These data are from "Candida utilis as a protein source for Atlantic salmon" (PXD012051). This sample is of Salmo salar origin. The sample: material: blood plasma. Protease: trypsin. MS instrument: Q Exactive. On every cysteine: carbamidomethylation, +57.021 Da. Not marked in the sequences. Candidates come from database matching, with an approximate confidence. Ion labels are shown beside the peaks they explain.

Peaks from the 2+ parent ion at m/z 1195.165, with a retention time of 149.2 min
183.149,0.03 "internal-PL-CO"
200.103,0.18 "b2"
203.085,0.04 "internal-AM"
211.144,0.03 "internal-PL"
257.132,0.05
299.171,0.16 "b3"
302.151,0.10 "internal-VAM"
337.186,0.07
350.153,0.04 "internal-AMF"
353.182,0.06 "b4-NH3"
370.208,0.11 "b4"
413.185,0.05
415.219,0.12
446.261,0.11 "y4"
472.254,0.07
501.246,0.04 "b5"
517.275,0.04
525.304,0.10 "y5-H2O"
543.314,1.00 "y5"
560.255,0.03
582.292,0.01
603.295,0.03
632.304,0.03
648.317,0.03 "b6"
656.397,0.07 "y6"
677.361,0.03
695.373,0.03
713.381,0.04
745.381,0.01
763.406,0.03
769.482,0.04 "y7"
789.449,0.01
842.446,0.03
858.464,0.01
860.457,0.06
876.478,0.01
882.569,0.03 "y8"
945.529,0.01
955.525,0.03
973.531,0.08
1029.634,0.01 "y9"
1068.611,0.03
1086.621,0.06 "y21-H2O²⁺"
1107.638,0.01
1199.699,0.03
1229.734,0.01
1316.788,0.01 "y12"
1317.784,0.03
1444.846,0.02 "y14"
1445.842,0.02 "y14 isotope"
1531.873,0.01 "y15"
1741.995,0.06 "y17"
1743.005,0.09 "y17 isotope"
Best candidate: AQVAMFPLSGASSLFILLPPTTK [near certain]
Modifications: none
Formula: C112H181N25O30S
Monoisotopic mass: 2388.3127 Da
Organism: Salmo salar
Measured neutral mass: 2388.315 Da
Order taken from the database: A1-Q2, P7-L8, G10-A11, S12-L14, P20-K23